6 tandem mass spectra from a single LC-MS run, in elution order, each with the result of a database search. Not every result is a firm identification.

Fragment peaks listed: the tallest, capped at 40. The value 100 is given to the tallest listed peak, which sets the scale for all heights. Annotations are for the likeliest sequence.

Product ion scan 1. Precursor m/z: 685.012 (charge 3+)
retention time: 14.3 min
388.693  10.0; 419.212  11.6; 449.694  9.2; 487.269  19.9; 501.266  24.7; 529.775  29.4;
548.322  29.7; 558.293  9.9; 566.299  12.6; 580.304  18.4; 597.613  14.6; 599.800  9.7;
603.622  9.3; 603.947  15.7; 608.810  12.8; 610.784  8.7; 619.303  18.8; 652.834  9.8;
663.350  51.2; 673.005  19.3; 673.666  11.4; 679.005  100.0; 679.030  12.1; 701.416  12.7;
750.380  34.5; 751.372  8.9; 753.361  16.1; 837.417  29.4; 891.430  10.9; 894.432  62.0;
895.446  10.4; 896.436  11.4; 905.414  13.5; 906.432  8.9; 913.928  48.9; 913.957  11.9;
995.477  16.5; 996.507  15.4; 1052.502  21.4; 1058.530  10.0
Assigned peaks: y7(2+) at 419.212, b9(2+) at 501.266, b10(2+) at 529.775, y4 at 548.322, b11(2+) at 580.304, b12-18(2+) at 599.800, b12(2+) at 608.810, y12-17(2+) at 610.784, y12(2+) at 619.303, y5 at 663.350, precursor-18(3+) at 679.005, b6 at 701.416, y6 at 750.380, b15(2+) at 753.361, y7 at 837.417, b17(2+) at 891.430, y8 at 894.432, y17-17(2+) at 905.414, y17(2+) at 913.928, y9 at 995.477, y10 at 1052.502, b10 at 1058.530
Candidate sequences:
  LISHLHDGQGTGSSDYIPR, very high, 99%
Cleavages seen: 11 of 18; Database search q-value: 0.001; Measured neutral mass: 2052.014 Da

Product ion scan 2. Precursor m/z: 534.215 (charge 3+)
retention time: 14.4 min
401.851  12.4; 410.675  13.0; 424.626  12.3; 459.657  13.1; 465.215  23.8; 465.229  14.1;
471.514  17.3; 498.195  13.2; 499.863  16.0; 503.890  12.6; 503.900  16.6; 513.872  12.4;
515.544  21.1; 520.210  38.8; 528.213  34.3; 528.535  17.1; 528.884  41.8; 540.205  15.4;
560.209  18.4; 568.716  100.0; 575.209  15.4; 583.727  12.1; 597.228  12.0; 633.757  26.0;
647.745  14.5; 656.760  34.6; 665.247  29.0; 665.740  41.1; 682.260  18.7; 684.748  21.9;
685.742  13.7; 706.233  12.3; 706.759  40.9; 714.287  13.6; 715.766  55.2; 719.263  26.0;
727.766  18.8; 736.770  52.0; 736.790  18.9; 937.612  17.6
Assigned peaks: y4 at 465.215, precursor-18(3+) at 528.213, precursor-17(3+) at 528.535, y11(2+) at 665.247, y12-18(2+) at 706.759, y12(2+) at 715.766
Candidate sequences:
  GLTYSPYNSDGTC[Carbamidomethyl]K, carrying a calcium ion in place of two protons (+37.947 Da) at an undetermined site, very low, 20%
  GITYSPYNSDGTC[Carbamidomethyl]K, carrying a calcium ion in place of two protons (+37.947 Da) at an undetermined site, very low, 20%
Measured neutral mass: 1599.623 Da

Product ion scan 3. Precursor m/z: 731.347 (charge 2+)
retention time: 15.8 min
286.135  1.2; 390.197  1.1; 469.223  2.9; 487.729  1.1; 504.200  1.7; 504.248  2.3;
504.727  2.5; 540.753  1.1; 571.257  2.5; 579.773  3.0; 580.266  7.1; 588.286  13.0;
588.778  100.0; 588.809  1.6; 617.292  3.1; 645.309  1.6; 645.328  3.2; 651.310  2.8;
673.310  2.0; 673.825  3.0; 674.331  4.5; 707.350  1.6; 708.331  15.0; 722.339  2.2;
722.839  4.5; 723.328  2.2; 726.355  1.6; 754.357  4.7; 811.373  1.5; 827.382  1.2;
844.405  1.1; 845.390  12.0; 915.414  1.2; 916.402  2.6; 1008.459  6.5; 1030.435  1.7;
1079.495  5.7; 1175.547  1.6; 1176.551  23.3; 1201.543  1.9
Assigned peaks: b3 at 286.135, y3 at 390.197, int PAYH at 469.223, y5 at 504.248, y9(2+) at 504.727, y11-17(2+) at 580.266, y11(2+) at 588.778, b6 at 617.292, y12(2+) at 645.309, y6 at 651.310, int PAYHGF at 673.310, y13(2+) at 673.825, y13(2+)+i at 674.331, y7 at 708.331, precursor-18(2+) at 722.339, precursor-17(2+) at 722.839, a7 at 726.355, b7 at 754.357, b8 at 811.373, y8 at 845.390, y9 at 1008.459, y10 at 1079.495, y11 at 1176.551, b12 at 1201.543
Candidate sequences:
  DGIPAYHGFGGQ[Deamidated]NK, moderate, 65%
  DGIPAYHGFGGQN[Deamidated]K, very low, 35%
Measured neutral mass: 1460.679 Da

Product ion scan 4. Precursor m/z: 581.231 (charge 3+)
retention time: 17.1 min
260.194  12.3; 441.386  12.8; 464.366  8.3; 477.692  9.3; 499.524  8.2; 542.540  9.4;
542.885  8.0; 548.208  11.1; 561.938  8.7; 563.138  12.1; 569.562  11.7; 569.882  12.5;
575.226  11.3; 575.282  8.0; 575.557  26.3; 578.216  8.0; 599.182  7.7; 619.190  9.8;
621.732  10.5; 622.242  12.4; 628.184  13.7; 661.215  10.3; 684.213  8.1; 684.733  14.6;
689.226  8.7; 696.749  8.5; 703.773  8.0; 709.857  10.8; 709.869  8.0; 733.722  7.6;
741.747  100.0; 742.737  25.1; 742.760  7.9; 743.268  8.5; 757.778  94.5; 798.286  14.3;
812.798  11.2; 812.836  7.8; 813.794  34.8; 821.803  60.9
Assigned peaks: no assignments
Candidate sequences: no reliable match
Measured neutral mass: 1740.671 Da

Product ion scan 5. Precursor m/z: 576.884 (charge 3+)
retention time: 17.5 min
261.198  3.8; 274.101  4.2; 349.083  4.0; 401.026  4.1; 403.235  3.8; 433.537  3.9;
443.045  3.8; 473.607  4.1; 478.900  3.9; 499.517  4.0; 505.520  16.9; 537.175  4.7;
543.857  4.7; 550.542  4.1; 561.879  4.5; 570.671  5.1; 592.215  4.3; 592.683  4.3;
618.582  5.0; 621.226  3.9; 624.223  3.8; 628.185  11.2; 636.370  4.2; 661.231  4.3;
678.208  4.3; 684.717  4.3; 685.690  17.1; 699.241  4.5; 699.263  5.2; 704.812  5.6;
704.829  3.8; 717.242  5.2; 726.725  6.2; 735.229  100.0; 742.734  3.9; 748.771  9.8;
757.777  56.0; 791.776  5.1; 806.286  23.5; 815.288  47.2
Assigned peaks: no assignments
Candidate sequences: not identified
Measured neutral mass: 1727.630 Da

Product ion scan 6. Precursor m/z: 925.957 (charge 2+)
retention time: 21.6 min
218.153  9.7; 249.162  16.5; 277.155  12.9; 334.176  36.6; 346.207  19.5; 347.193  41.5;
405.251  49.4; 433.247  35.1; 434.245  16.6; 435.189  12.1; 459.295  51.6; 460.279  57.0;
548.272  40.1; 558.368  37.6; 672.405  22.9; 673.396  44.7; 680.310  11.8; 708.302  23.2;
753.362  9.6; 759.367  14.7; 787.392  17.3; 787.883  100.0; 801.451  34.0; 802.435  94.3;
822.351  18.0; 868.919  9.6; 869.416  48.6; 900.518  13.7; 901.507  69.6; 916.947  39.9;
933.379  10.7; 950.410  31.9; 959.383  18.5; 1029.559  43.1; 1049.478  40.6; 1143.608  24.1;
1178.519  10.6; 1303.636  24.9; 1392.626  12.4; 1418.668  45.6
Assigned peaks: y2 at 218.153, a2 at 249.162, b2 at 277.155, b3 at 334.176, y3 at 346.207, a4 at 405.251, b4 at 433.247, int YGVD at 435.189, y4 at 459.295, b5 at 548.272, y5 at 558.368, y6 at 673.396, a6 at 680.310, b6 at 708.302, y13(2+) at 759.367, y14(2+) at 787.883, y7 at 802.435, b7 at 822.351, y15(2+) at 869.416, y8 at 901.507, precursor-18(2+) at 916.947, b8-17 at 933.379, b8 at 950.410, y9 at 1029.559, b9 at 1049.478, y10 at 1143.608, b10 at 1178.519, y11 at 1303.636, b12 at 1392.626, y12 at 1418.668
Candidate sequences:
  LYGVDC[Carbamidomethyl]NQVEN[Deamidated]VLQAK, high, 85%
  LYGVDC[Carbamidomethyl]NQVENVLQ[Deamidated]AK, very low, 10%
Cleavages seen: 14 of 15; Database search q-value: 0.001; Measured neutral mass: 1849.899 Da

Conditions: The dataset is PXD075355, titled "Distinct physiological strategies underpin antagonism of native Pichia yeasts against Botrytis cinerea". The study covers Pichia kudriavzevii and Pichia kluyveri. Recorded for this sample: material: cells from culture; treatment: mono-culture. The proteins underwent trypsin digestion. MS instrument: timsTOF Pro.